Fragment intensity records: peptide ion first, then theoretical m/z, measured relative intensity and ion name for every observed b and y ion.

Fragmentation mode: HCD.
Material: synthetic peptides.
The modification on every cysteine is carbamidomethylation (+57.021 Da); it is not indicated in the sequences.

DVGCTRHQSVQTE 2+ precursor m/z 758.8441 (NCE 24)
148.060	30	y1
215.103	20	b2
249.108	60	y2
377.167	180	y3
476.235	20	y4
477.714	30	b8++
521.230	80	b9++
563.267	40	y5
570.764	160	b10++
623.286	20	y10++
634.794	999	b11++
651.796	240	y11++
685.318	420	b12++
689.304	50	b6
691.326	50	y6
701.331	320	y12++
826.362	100	b7
828.385	40	y7
954.421	140	b8
984.486	20	y8
1041.453	70	b9
1085.533	30	y9
1140.521	230	b10
1268.580	30	b11
1302.586	20	y11

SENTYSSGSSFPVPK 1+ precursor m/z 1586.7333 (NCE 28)
244.166	659	y2
440.287	999	y4
587.355	340	y5
595.236	140	b5
674.387	220	y6
761.419	200	y7
818.441	290	y8
905.473	240	y9
913.353	170	b9
992.505	200	y10
1147.454	220	b11
1256.616	90	y12
1343.575	300	b13
1370.659	70	y13

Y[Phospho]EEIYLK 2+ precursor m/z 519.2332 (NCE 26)
147.113	629	y1
260.197	430	y2
373.080	739	b2
423.260	899	y3
502.122	300	b3
536.344	400	y4
615.206	150	b4
665.387	999	y5
778.270	130	b5
794.429	190	y6
891.354	40	b6

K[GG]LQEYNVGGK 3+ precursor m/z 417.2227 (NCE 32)
147.113	200	y1
180.616	10	y4++
204.134	250	y2
261.156	999	y3
319.169	20	y6++
356.229	290	b2
360.224	450	y4
474.267	480	y5
484.288	260	b3
613.330	220	b4
637.330	250	y6
766.373	230	y7
776.394	60	b5
890.437	30	b6
894.432	20	y8

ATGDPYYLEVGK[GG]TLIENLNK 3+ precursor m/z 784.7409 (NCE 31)
147.113	110	y1
173.092	999	b2
230.114	60	b3
261.156	400	y2
345.140	659	b4
374.240	140	y3
442.193	60	b5
488.283	400	y4
593.843	60	y9++
605.257	110	b6
617.325	809	y5
622.354	190	y10++
671.888	120	y11++
730.409	709	y6
736.409	80	y12++
768.320	130	b7
792.951	140	y13++
843.493	529	y7
874.483	240	y14++
881.404	120	b8
944.541	839	y8
956.015	80	y15++
1004.541	789	y16++
1010.447	60	b9
1090.565	100	y18++
1109.515	50	b10
1186.679	200	y9
1243.700	979	y10
1342.769	420	y11
1471.812	320	y12
1584.896	160	y13
1747.959	80	y14

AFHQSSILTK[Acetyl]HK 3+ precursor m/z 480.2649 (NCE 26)
147.113	80	y1
219.113	60	b2
278.166	150	y4++
284.172	200	y2
329.651	70	b6++
334.708	320	y5++
356.172	160	b3
386.193	30	b7++
391.250	50	y6++
454.277	240	y3
478.282	70	y8++
484.230	100	b4
493.259	30	b9++
542.311	130	y9++
555.325	999	y4
571.262	80	b5
610.841	669	y10++
646.841	10	b11++
658.294	420	b6
668.409	839	y5
684.375	40	y11++
771.378	260	b7
781.493	80	y6
868.525	30	y7
884.462	50	b8
955.557	60	y8
985.510	10	b9
1083.616	10	y9